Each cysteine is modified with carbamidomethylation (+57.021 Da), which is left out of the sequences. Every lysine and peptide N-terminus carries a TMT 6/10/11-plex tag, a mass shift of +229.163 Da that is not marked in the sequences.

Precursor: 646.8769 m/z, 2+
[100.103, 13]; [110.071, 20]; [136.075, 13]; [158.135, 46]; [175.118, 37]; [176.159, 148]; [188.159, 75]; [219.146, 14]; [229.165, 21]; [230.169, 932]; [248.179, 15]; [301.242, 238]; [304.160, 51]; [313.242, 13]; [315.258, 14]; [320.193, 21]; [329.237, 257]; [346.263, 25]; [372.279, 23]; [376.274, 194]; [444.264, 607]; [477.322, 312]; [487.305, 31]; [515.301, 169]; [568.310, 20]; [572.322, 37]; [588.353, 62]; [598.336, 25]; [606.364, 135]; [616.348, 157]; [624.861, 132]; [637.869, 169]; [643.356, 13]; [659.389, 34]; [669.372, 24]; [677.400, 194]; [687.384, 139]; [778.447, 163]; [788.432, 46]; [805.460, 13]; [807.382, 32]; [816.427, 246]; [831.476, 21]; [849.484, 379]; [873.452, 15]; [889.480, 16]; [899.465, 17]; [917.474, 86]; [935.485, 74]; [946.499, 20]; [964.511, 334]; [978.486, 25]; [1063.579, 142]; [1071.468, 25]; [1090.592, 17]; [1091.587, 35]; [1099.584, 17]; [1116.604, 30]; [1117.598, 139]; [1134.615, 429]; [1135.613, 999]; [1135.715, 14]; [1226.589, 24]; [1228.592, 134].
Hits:
1. VDATAETK: 99%
Precursor mass error: +0.2 ppm; Share of listed intensity explained: 63%; Bonds covered: 7 of 7; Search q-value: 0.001; From protein: Protein disulfide-isomerase (NEMVEDRAFT_v1g118540, A7SHH5); Residues: 82-89; Organism: Nematostella vectensis; Neutral mass: 1291.739 Da
Peak assignments: 376.274 is y1 | 477.322 is y2 | 606.364 is y3 | 677.400 is y4 | 778.447 is y5 | 849.484 is y6 | 964.511 is y7 | 329.237 is b1 | 444.264 is b2 | 515.301 is b3 | 616.348 is b4 | 687.384 is b5 | 816.427 is b6 | 917.474 is b7 | 588.353 is y3-18 | 659.389 is y4-18 | 831.476 is y6-18 | 946.499 is y7-18 | 598.336 is b4-18 | 669.372 is b5-18 | 899.465 is b7-18 | 301.242 is a1 | 487.305 is a3 | 788.432 is a6 | 889.480 is a7 | 637.869 is parent-18(2+) | 230.169 is cleaved tag

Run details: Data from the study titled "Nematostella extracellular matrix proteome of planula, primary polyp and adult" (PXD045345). The material is from Nematostella vectensis. Conditions of this sample: material: decellularized mesoglea (extracellular matrix). For digestion, trypsin was used. Instrument for these spectra: Q Exactive.